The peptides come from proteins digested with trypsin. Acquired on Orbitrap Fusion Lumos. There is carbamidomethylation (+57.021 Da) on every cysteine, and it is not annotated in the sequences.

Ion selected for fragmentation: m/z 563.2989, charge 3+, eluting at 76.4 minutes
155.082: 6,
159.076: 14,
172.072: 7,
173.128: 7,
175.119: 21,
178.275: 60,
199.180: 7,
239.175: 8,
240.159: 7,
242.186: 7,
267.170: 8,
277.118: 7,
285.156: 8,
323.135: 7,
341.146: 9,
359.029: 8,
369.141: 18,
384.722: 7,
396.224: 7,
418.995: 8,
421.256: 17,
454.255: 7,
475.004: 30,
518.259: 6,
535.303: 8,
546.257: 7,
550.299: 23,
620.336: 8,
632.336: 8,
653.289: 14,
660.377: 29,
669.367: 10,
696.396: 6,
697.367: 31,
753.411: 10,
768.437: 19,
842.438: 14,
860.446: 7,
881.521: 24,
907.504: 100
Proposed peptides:
1. EAN(-nh3)AGNLKPLFEFVR (moderate, 70%)
Observed mass: 1686.875 Da
What each peak is:
internal GN: 172.072
y1: 175.119
internal LK: 242.186
internal FE: 277.118
internal GNL: 285.156
a4: 341.146
b4: 369.141
y3: 421.256
y7++: 454.255
y4: 550.299
b7: 653.289
y11++: 660.377
y5: 697.367
y7: 907.504